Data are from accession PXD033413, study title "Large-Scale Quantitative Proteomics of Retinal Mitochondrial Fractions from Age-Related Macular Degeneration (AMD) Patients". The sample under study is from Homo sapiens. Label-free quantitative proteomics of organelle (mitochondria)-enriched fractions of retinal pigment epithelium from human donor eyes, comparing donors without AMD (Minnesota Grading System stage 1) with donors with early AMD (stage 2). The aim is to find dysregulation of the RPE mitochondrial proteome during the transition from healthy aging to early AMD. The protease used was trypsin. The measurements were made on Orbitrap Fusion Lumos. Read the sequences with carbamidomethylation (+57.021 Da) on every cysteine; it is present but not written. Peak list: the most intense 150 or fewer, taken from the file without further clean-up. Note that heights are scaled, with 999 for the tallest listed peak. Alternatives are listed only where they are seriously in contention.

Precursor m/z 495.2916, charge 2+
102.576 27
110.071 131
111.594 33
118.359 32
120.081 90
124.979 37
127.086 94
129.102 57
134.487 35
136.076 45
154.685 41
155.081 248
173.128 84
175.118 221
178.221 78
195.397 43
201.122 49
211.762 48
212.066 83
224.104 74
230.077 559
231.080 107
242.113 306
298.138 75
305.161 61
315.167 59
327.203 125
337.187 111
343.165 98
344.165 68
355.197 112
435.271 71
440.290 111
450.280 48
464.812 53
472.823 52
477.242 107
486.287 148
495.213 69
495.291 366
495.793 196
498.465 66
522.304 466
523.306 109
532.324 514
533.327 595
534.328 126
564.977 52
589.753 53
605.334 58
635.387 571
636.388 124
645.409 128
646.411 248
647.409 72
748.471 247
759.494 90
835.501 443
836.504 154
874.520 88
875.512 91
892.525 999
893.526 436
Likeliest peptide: PGSLLSLFR [secure, 99%]
Molecular formula: C46H76N12O12; Calculated mass: 988.5706 Da; Share of listed intensity explained: 59%; Backbone bonds with an ion: 7 of 8; Neutral mass: 988.569 Da; Peptide ends: one end was not made by the enzyme
Ion assignments:
175.118	y1
435.271	y3
522.304	y4
635.387	y5
748.471	y6
835.501	y7
892.525	y8
155.081	b2
242.113	b3
355.197	b4
305.161	y2-NH3
874.520	y8-H2O
224.104	b3-H2O
337.187	b4-H2O
127.086	a2
327.203	a4
486.287	p-H2O++
495.291	p++
173.128	internal SL-CO
201.122	internal SL
120.081	imm F
495.793	p++ isotope
523.306	y4 isotope
636.388	y5 isotope
836.504	y7 isotope
893.526	y8 isotope